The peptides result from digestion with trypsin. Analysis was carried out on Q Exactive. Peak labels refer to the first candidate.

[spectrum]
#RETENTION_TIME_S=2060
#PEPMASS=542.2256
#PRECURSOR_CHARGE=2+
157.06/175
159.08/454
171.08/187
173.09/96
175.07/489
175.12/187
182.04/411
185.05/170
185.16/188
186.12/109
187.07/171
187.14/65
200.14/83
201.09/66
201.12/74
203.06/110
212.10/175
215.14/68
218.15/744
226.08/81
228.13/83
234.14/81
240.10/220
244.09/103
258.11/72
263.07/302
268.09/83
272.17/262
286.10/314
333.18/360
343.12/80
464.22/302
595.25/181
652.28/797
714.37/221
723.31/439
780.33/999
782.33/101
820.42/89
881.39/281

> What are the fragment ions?
218.15 is y(2) +AK; 333.18 is y(3) +D; 464.22 is y(4) +M; 595.25 is y(5) +M; 652.28 is y(6) +G; 723.31 is y(7) +A; 780.33 is y(8) +G; 881.39 is y(9) +T; 203.06 is b(2) +DS; 200.14 is y(2)-H2O; 201.12 is y(2)-NH3; 185.05 is b(2)-H2O; 286.10 is b(3)-H2O; 343.12 is b(4)-H2O; 175.07 is a(2); 159.08 is TG internal; 187.07 is DA internal

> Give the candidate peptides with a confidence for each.
DSTGAGMMDAK
How sure: firm
Lower-ranked matches: none in contention

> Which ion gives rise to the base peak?
The peak at m/z 780.33 is y(8): the last 8 residues (GAGMMDAK), charge 1+.

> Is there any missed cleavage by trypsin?
None were missed.

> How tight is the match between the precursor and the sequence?
Theory gives m/z 542.2259; the error is then -0.6 ppm.

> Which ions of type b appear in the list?
b2.